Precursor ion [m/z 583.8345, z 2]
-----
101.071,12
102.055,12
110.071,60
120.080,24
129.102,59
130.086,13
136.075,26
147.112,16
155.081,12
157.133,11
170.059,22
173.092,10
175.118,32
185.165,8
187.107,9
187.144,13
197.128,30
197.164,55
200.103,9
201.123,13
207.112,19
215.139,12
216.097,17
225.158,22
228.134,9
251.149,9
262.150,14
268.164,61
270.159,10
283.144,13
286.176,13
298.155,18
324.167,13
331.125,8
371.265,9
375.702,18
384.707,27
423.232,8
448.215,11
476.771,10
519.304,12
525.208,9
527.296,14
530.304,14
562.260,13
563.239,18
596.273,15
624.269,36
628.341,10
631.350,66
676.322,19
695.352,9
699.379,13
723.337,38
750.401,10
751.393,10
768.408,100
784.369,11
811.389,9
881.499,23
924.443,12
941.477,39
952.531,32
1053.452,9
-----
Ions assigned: 768.408 is y6, 631.350 is y5, 268.164 is b3-H2O, 110.071 is imm H, 952.531 is y8, 175.118 is y1, 197.128 is b2-H2O, 384.707 is y6^2, 881.499 is y7, 375.702 is y6-H2O^2, 527.296 is y9^2, 530.304 is y4, 286.176 is b3, 187.144 is a2, 155.081 is int. TA-H2O, 101.071 is imm Q, 215.139 is b2, 751.393 is y6-NH3, 476.771 is y8^2, 173.092 is int. TA, 750.401 is y6-H2O, 228.134 is int. NL, 251.149 is int. IH, 423.232 is int. TAIH
Hits:
1. LTAIHTQNLR	firm
Modified residues: none; Elemental formula: C50H87N17O15; Calculated mass: 1165.6568 Da; Explained intensity: 46%; Cleavages seen: 7 of 9; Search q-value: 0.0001; Precursor neutral mass: 1165.654 Da

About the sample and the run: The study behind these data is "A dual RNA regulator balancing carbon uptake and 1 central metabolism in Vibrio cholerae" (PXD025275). The sample under study is from Vibrio cholerae O1 biovar El Tor str. N16961. Recorded for this sample: material: cell lysate immunoprecipitate; genotype: wild type with SPA-tagged vcdP over-expression plasmid; treatment: anti-FLAG pull-down; medium: LB; time: mid-log phase. The peptides result from digestion with trypsin. Spectra were acquired by HCD fragmentation; the instrument was Q Exactive Plus.